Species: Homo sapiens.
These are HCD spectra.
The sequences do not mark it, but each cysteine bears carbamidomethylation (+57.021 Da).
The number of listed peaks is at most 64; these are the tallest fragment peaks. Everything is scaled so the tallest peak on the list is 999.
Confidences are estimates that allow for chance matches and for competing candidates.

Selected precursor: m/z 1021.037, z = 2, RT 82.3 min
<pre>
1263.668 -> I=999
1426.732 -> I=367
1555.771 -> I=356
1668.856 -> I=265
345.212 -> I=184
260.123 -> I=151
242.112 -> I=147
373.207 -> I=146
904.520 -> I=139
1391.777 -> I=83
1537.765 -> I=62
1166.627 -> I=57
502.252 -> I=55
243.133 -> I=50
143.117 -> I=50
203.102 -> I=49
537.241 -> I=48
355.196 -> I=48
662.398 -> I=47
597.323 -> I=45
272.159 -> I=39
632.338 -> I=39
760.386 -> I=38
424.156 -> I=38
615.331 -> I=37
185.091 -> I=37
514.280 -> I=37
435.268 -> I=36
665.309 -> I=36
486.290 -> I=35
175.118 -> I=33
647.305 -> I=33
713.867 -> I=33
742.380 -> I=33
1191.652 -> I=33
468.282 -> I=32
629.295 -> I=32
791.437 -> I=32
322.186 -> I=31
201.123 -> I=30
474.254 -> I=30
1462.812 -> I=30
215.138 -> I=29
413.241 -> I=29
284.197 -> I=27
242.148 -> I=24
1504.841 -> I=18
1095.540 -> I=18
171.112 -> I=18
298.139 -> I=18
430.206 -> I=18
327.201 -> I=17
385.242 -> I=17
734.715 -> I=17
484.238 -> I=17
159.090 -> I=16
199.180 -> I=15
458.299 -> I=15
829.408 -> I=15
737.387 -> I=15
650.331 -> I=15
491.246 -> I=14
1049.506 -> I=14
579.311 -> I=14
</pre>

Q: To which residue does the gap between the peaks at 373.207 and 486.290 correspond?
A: Spacing 113.083 -> leucine or isoleucine (L/I), residue mass 113.084.

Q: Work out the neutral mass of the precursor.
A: Mass (neutral) 2040.059 Da, computed as (m/z − 1.00728) × 2.

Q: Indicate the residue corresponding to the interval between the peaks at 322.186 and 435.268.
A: Observed 113.082, residue mass 113.084, matched to leucine or isoleucine (L/I).

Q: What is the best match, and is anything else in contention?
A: TTGIIEYPFDLENIIFR
Conf.: 0.99
Not ruled out: -

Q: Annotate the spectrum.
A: y_1 +R 175.118, y_2 +F 322.186, y_3 +I 435.268, y_5 +NI 662.398, y_6 +E 791.437, y_7 +L 904.520, y_10 +PFD 1263.668, y_10^2+ 632.338, y_11 +Y 1426.732, y_11^2+ 713.867, y_12 +E 1555.771, y_13 +I 1668.856, b_2 +TT 203.102, b_3 +G 260.123, b_4 +I 373.207, b_5 +I 486.290, b_6 +E 615.331, y_12-H2O 1537.765, b_2-H2O 185.091, b_3-H2O 242.112, b_4-H2O 355.196, b_5-H2O 468.282, b_6-H2O 597.323, b_7-H2O 760.386, a_4 345.212, a_5 458.299, int GI-CO 143.117, int GI 171.112, int IE-CO 215.138, int IE 243.133, int TGI 272.159, int GII 284.197, int TGII 385.242, int GIIE 413.241